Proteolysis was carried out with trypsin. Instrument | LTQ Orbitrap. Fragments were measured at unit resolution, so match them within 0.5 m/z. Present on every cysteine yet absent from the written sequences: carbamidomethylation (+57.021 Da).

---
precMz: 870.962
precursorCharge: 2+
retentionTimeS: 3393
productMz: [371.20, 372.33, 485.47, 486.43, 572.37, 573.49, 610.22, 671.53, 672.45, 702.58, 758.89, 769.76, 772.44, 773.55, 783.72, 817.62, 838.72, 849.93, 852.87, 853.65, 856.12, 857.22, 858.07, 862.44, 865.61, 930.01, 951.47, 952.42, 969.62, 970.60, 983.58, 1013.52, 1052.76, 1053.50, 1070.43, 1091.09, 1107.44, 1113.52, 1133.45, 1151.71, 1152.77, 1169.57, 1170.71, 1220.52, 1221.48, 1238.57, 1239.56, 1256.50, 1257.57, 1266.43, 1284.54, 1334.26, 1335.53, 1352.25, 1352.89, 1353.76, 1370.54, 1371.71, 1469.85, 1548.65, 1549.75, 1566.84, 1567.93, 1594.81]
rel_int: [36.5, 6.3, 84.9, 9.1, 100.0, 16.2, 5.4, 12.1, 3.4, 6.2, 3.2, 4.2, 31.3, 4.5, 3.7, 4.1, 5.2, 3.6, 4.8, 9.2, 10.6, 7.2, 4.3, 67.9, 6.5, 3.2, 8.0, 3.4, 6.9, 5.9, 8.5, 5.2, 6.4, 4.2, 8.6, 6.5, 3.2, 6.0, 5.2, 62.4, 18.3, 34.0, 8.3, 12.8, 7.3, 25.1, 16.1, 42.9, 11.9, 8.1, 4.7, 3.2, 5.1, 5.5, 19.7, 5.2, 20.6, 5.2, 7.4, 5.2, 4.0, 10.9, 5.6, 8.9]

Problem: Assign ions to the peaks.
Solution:
371.20 → y3 +PVR
485.47 → y4 +N
572.37 → y5 +S
671.53 → y6 +V
772.44 → y7 +T
1113.52 → y10 +DLL
856.12 → b7
969.62 → b8 +L
1070.43 → b9 +T
1169.57 → b10 +V
1256.50 → b11 +S
1370.54 → b12 +N
1566.84 → b14 +PV
610.22 → b5-H2O
951.47 → b8-H2O
1151.71 → b10-H2O
1238.57 → b11-H2O
1548.65 → b14-H2O
372.33 → y3 M+1
486.43 → y4 M+1
573.49 → y5 M+1
672.45 → y6 M+1
773.55 → y7 M+1
857.22 → b7 M+1
952.42 → b8-H2O M+1
1152.77 → b10-H2O M+1
1170.71 → b10 M+1
1239.56 → b11-H2O M+1
1257.57 → b11 M+1
1371.71 → b12 M+1
1567.93 → b14 M+1

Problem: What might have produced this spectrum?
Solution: YYTISDLLTVSNPVR (0.99)

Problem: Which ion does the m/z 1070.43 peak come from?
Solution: m/z: 1070.43 | Ion: b9 | Description: the first 9 residues (YYTISDLLT), charge 1+